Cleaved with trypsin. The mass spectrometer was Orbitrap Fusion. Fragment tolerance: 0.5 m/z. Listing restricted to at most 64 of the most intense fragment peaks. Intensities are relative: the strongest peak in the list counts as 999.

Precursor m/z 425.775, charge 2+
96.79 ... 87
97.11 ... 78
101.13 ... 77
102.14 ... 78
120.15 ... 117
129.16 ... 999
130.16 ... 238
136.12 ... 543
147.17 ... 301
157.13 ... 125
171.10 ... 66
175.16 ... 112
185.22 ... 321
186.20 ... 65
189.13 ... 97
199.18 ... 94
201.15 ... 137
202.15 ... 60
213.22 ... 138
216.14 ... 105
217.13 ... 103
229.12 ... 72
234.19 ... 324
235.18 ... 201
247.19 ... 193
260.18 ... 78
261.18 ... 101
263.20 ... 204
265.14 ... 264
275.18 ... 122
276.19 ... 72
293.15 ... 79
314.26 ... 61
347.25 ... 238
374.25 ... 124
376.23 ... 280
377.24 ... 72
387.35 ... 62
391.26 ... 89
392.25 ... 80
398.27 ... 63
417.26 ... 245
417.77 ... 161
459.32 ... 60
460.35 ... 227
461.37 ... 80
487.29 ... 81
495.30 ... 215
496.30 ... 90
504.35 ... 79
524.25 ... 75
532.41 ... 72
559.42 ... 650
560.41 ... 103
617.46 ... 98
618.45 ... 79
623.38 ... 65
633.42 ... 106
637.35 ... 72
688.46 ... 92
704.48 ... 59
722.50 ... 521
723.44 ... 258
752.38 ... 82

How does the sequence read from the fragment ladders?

The 2+ precursor ion, m/z 425.775, has neutral mass 849.535 Da.

y fragments, read from the C-terminus, starting with one water and one proton (19.018):
y1 147.17: +128.15 = K/Q
y2 234.19: +87.02 = S
y3 347.25: +113.06 = L/I
y4 460.35: +113.10 = L/I
y5 559.42: +99.07 = V
y6 722.50: +163.08 = Y
Difference between MH+ and the last y ion: 128.04 = K/Q

The b ions, taken from the N-terminus, build up from a proton (1.007):
b ion 391.26: +390.25 = an unresolved gap
b ion 504.35: +113.09 = L/I
b ion 617.46: +113.11 = L/I
From the final b ion to the whole peptide (MH+ minus water): 215.07 = perhaps K/Q + S, or N + T (order unknown)

The matching sequence is KYVLLSK, which has a calculated mass of 849.532 Da. The ladders do not distinguish L from I or K from Q.

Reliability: 99%
Peak assignments: {"101.13": "a1", "129.16": "y1-H2O", "136.12": "imm. Y", "147.17": "y1", "216.14": "y2-H2O", "234.19": "y2", "275.18": "b2-NH3", "347.25": "y3", "374.25": "b3-NH3", "391.26": "b3", "460.35": "y4", "461.37": "y4 M+1", "487.29": "b4-NH3", "504.35": "b4", "559.42": "y5", "560.41": "y5 M+1", "617.46": "b5", "722.50": "y6", "723.44": "y6 M+1"}